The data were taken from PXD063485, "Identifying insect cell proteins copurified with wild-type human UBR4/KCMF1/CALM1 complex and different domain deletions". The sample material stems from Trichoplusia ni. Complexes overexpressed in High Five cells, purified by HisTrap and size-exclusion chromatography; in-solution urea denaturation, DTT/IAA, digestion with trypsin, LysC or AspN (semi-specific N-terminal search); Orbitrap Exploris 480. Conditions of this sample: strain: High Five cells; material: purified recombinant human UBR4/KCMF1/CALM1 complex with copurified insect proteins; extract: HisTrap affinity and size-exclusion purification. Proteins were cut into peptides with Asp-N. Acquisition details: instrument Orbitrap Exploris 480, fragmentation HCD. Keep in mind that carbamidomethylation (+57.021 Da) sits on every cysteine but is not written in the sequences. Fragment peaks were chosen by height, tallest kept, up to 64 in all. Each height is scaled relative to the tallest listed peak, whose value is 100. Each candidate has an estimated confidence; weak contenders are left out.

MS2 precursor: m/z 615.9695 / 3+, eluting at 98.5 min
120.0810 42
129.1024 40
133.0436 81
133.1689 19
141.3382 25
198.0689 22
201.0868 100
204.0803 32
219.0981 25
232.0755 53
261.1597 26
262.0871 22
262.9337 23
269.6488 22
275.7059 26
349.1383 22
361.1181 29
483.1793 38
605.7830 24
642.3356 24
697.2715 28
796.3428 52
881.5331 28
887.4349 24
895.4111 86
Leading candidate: CAGGHVDVVKFLLACEA
Est. probability: 90%
Mods: only the fixed ones | Formula: C80H128N22O24S2 | Monoisotopic mass: 1844.8913 Da | Matched intensity: 70% | Backbone bonds with an ion: 7 of 16 | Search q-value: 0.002 | From protein: Ankyrin repeat domain-containing protein 17 isoform X1 (LOC113496677, A0A7E5VUF2) | Location: 634-650 | Neutral mass: 1844.887 Da | Cleavage: one end was not made by the enzyme | Stretches of unproven order: C1-A2, G3-H5, V6-D7, K10-L12, L13-C15, E16-A17
Explained peaks:
y2 219.0981
b2 232.0755
b5 483.1793
b7 697.2715
b7++ 349.1383
b8 796.3428
b9 895.4111
b12++ 642.3356
y2-H2O 201.0868
y3-H2O 361.1181
a1 133.0436
a2 204.0803
FL internal 261.1597
F immonium 120.0810